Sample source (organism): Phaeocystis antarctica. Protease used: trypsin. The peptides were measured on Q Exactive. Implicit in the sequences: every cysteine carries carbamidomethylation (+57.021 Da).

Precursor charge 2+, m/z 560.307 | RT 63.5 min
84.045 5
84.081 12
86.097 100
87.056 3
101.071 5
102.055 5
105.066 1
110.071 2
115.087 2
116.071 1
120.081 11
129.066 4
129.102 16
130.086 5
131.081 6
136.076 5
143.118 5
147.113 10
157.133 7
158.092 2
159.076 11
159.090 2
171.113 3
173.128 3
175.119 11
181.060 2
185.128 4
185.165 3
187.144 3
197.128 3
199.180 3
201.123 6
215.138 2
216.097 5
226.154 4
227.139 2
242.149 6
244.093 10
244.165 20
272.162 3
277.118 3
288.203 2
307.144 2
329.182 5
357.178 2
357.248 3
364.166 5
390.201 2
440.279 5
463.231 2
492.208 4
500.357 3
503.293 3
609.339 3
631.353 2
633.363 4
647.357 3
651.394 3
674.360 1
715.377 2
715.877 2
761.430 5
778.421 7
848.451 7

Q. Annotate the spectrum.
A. 147.113 y1 +K; 244.165 y2 +P; 357.248 y3 +L; 633.363 y5 +FE; 761.430 y6 +Q; 848.451 y7 +S; 159.076 b2 +TG; 272.162 b3 +I; 129.102 y1-18; 130.086 y1-17; 226.154 y2-18; 227.139 y2-17; 131.081 a2; 143.118 internal GI-28; 171.113 internal GI; 173.128 internal IS-28; 201.123 internal IS; 216.097 internal SQ; 277.118 internal FE; 329.182 internal ISQ; 390.201 internal FEL; 492.208 internal SQFE; 84.045 E-18 immonium; 84.081 K-17 immonium; 86.097 L/I immonium; 101.071 Q immonium; 102.055 E immonium; 120.081 F immonium

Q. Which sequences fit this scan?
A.
1. TGISQFELPK - 99%

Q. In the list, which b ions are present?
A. b2 and b3.

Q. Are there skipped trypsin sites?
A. The peptide contains none.

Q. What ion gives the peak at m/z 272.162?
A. Ion: b3. m/z: 272.162. Corresponds to the first 3 residues (TGI), charge 1+.